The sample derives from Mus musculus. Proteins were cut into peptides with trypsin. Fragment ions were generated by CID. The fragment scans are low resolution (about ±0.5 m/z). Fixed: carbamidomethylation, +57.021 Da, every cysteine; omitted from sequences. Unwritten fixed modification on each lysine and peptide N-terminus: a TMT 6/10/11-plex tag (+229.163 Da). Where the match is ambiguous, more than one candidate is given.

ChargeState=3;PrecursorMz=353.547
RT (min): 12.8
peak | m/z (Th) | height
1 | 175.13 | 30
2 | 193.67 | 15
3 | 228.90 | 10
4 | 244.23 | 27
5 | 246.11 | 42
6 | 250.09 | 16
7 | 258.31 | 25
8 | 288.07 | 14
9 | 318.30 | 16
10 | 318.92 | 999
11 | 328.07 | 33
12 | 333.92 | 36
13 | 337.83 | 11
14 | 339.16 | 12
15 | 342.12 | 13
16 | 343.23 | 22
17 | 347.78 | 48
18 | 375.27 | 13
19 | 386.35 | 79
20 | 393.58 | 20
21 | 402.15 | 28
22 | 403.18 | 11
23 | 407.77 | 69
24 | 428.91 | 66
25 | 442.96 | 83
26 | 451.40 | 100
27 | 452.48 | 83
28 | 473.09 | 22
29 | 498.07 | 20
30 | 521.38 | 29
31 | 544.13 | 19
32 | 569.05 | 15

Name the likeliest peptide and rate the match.
REAANLR, probability 95%

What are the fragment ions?
175.13 is y(1) | 258.31 is b(2)++ | 402.15 is y(3) | 442.96 is b(6)++ | 473.09 is y(4)

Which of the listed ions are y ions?
y1, y3 and y4.

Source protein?
Transport and Golgi organization protein 1 homolog (Mia3, Q8BI84), residues 1644 to 1650.

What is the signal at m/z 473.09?
It is y(4) at m/z 473.09: the last 4 residues (ANLR), charge 1+.

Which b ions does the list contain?
b2 and b6.